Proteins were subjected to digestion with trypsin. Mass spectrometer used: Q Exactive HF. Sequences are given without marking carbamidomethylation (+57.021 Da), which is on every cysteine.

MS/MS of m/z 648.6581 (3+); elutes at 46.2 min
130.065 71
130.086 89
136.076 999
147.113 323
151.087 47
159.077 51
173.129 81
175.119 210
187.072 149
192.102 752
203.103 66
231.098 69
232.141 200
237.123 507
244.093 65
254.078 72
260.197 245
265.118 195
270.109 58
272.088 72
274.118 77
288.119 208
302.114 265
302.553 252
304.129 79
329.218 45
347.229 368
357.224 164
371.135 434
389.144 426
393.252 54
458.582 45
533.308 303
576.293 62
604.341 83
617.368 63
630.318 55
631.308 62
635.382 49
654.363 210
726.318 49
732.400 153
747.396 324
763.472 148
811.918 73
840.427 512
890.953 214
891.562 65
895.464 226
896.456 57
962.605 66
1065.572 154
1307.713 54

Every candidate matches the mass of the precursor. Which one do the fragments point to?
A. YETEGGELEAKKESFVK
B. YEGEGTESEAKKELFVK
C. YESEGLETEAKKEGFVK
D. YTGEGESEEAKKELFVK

Choice D, YTGEGESEEAKKELFVK.

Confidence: confident
Annotation: 130.086 is y1-NH3, 136.076 is Imm-Y, 147.113 is y1, 159.077 is internal-TG, 187.072 is internal-GE, 237.123 is a2, 244.093 is internal-GEG, 265.118 is b2, 270.109 is internal-TGE-H2O, 288.119 is internal-TGE, 304.129 is b3-H2O, 393.252 is y3, 617.368 is y5-H2O, 635.382 is y5, 654.363 is y11^2, 747.396 is y13^2, 763.472 is y6, 811.918 is y14^2, 840.427 is y15^2, 890.953 is y16^2, 891.562 is y7, 962.605 is y8, 1307.713 is y11